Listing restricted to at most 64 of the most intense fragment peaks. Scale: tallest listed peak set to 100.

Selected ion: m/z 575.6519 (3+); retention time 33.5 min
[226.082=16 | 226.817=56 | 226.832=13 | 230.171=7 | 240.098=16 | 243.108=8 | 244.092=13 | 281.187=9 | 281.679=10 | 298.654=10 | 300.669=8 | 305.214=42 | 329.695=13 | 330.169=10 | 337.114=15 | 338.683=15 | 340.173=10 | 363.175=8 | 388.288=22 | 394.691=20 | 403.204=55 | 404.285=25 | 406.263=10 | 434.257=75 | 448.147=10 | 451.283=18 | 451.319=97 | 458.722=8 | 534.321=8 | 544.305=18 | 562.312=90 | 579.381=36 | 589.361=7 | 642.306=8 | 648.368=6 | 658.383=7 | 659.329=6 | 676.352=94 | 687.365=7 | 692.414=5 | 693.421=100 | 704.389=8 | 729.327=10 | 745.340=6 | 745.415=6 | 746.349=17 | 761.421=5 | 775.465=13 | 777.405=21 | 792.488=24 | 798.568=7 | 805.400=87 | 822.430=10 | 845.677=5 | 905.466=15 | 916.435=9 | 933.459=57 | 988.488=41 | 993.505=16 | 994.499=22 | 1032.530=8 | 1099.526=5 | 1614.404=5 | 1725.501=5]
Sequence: (tmtpro)-EQNEQVNQK(tmtpro) [0.99]
Monoisotopic mass: 1723.9350 Da | Error: -0.7 ppm | Share of listed intensity explained: 61% | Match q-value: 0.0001 | Protein: Uncharacterized protein (Bd1473, Q6MMZ6) | Position in protein: 163-171 | Species: Bdellovibrio bacteriovorus | Neutral mass: 1723.934 Da | Order not shown by the fragments: none
Interpreted peaks: 451.319: y(1) | 579.381: y(2) | 693.421: y(3) | 792.488: y(4) | 434.257: b(1) | 562.312: b(2) | 676.352: b(3) | 805.400: b(4) | 933.459: b(5) | 1032.530: b(6) | 281.679: y(2)-NH3++ | 775.465: y(4)-NH3 | 544.305: b(2)-H2O | 659.329: b(3)-NH3 | 916.435: b(5)-NH3 | 406.263: a(1) | 534.321: a(2) | 648.368: a(3) | 777.405: a(4) | 905.466: a(5) | 226.082: NE-H2O internal | 243.108: QN internal | 244.092: NE internal | 305.214: tag ion

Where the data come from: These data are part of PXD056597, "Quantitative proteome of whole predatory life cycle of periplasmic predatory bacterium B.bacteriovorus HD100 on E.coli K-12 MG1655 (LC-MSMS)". Taxonomy: Bdellovibrio bacteriovorus HD100. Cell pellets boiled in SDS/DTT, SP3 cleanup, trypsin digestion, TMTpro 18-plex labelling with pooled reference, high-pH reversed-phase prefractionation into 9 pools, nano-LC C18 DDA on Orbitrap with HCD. Conditions of this sample: strain: HD100 and K-12 MG1655; material: cell pellet; genotype: wild type; medium: Ca/HEPES buffer. Digestion of the proteins employed trypsin. Analysis was carried out on Orbitrap Fusion Lumos.